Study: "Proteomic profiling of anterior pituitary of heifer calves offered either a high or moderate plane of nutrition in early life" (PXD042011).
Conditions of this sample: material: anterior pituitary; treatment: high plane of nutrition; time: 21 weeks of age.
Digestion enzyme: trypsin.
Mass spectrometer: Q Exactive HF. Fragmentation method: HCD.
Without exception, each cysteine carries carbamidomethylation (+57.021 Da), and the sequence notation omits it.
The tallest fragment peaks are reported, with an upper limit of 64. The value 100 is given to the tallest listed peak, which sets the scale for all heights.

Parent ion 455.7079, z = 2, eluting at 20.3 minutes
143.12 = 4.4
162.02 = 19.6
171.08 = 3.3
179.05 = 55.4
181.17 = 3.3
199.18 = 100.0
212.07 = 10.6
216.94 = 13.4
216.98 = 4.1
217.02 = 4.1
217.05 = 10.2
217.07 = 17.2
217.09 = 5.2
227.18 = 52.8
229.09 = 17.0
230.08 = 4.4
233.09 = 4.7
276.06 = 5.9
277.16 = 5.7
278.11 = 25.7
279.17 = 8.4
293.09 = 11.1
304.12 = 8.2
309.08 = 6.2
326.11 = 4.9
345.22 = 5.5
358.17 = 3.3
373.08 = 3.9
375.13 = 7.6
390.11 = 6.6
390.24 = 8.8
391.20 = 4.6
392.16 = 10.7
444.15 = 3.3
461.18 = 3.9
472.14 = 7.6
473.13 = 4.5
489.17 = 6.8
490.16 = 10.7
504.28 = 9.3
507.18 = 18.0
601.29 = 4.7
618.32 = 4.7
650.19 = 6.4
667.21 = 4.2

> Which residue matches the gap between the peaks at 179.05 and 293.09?
Gap 114.04: asparagine (N), residue mass 114.04.

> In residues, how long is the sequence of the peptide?
Its length is 7 residues.

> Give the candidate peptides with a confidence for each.
IIYNNNC (confident)

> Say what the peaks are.
179.05 y1, 199.18 a2, 227.18 b2, 229.09 int. NN, 276.06 y2-NH3, 277.16 int. IY, 278.11 int. YN, 293.09 y2, 390.11 y3-NH3, 390.24 b3, 391.20 int. IYN, 392.16 int. YNN, 504.28 b4, 601.29 b5-NH3, 618.32 b5, 667.21 y5-NH3

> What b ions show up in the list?
b2, b3, b4 and b5.

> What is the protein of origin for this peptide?
Prolactin (PRL, P01239), residues 223 to 229 (not unique: other genes encoding it, 3).

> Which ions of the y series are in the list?
y1 and y2.